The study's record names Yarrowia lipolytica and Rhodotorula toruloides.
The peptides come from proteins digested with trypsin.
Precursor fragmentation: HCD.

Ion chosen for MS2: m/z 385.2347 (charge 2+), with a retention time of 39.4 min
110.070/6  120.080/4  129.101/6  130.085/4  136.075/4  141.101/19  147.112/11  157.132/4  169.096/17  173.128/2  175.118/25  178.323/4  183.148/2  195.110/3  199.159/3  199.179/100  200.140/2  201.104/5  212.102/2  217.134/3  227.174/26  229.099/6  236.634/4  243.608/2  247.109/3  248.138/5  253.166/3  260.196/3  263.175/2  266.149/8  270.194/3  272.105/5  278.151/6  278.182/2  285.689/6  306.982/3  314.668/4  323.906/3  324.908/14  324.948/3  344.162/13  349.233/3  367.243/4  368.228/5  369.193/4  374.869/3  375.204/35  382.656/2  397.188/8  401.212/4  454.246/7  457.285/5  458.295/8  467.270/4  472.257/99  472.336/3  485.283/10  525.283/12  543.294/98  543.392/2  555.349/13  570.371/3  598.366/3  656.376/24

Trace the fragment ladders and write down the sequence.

With m/z 385.2347 and charge 2+, the precursor has a neutral mass of 768.455 Da.

y ladder, read from the C-terminal end, beginning with water plus a proton (19.018):
y1 147.112: +128.094 = K
y2 278.151: +131.039 = M
y3 375.204: +97.053 = P
y4 472.257: +97.053 = P
y5 543.294: +71.037 = A
y6 656.376: +113.082 = L/I
The whole peptide (MH+) lies 113.09 above the last y ion, matching L/I

The matching sequence is IIAPPMK, which has a calculated mass of 768.457 Da. The steps do not tell L from I, so the letters chosen there are not shown by the ladders.

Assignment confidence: 99%
Explained peaks: 129.101 y1-H2O | 130.085 y1-NH3 | 141.101 internal-AP-CO | 147.112 y1 | 169.096 internal-AP | 195.110 internal-PP | 199.179 a2 | 201.104 internal-PM-CO | 227.174 b2 | 229.099 internal-PM | 236.634 y4^2+ | 266.149 internal-APP | 278.151 y2 | 375.204 y3 | 397.188 internal-APPM | 454.246 y4-H2O | 472.257 y4 | 543.294 y5 | 656.376 y6